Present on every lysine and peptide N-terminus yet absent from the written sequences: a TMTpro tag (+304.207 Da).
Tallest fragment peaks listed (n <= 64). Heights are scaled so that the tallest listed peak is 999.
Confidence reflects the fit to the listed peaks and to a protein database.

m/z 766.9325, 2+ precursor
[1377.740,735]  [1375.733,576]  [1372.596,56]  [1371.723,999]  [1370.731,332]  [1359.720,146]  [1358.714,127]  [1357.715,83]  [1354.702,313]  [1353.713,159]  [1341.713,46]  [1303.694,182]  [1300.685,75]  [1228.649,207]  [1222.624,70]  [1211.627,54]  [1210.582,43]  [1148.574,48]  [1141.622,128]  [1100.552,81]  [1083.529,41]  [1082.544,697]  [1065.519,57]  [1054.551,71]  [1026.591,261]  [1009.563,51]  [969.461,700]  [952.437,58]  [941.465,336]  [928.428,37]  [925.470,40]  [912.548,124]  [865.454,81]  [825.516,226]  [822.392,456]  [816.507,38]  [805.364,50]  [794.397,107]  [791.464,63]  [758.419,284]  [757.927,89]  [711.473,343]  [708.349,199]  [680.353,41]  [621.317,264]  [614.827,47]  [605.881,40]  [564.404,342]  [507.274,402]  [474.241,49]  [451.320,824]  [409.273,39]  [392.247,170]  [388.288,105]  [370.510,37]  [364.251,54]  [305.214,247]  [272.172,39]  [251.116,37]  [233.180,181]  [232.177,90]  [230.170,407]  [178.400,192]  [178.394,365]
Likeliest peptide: SDNSNFLK (secure, 99%)
Theoretical neutral mass: 1531.8492 Da
Intensity explained: 51%
Backbone bonds with an ion: 7 of 7
Source protein: Transcription initiation factor IIF subunit beta (TFG2, P41896)
Peak assignments:
[1377.740,735] [?]  [1375.733,576] [?]  [1372.596,56] [?]  [1371.723,999] [?]  [1370.731,332] [?]  [1359.720,146] [?]  [1358.714,127] [?]  [1357.715,83] [?]  [1354.702,313] [?]  [1353.713,159] [?]  [1341.713,46] [?]  [1303.694,182] [?]  [1300.685,75] [?]  [1228.649,207] [?]  [1222.624,70] [?]  [1211.627,54] [?]  [1210.582,43] [?]  [1148.574,48] [?]  [1141.622,128] [y7]  [1100.552,81] [?]  [1083.529,41] [?]  [1082.544,697] [b7]  [1065.519,57] [b7-17]  [1054.551,71] [a7]  [1026.591,261] [y6]  [1009.563,51] [y6-17]  [969.461,700] [b6]  [952.437,58] [b6-17]  [941.465,336] [a6]  [928.428,37] [?]  [925.470,40] [?]  [912.548,124] [y5]  [865.454,81] [?]  [825.516,226] [y4]  [822.392,456] [b5]  [816.507,38] [?]  [805.364,50] [b5-17]  [794.397,107] [a5]  [791.464,63] [?]  [758.419,284] [parent-17^2]  [757.927,89] [parent-18^2]  [711.473,343] [y3]  [708.349,199] [b4]  [680.353,41] [a4]  [621.317,264] [b3]  [614.827,47] [?]  [605.881,40] [?]  [564.404,342] [y2]  [507.274,402] [b2]  [474.241,49] [?]  [451.320,824] [y1]  [409.273,39] [?]  [392.247,170] [b1]  [388.288,105] [?]  [370.510,37] [?]  [364.251,54] [a1]  [305.214,247] [tag ion]  [272.172,39] [?]  [251.116,37] [?]  [233.180,181] [?]  [232.177,90] [?]  [230.170,407] [?]  [178.400,192] [?]  [178.394,365] [?]

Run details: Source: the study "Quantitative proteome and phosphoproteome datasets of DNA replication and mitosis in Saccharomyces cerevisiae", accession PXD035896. The sample originates from Saccharomyces cerevisiae. The study profiles proteome and phosphoproteome changes during S-phase progression and mitotic arrest in budding yeast. Triplicate cultures were synchronized in G1 with alpha factor and released into fresh medium (harvested at 30 and 40 min, early and late S-phase) or into nocodazole (harvested at 90 min, mitotic arrest). Samples were multiplexed with TMT isobaric tags. Conditions of this sample: strain: W303; material: cells; genotype: wild type; medium: YEPD (yeast extract, peptone, glucose); method: TMT isobaric labelling. Digest: trypsin. Fragmented using HCD.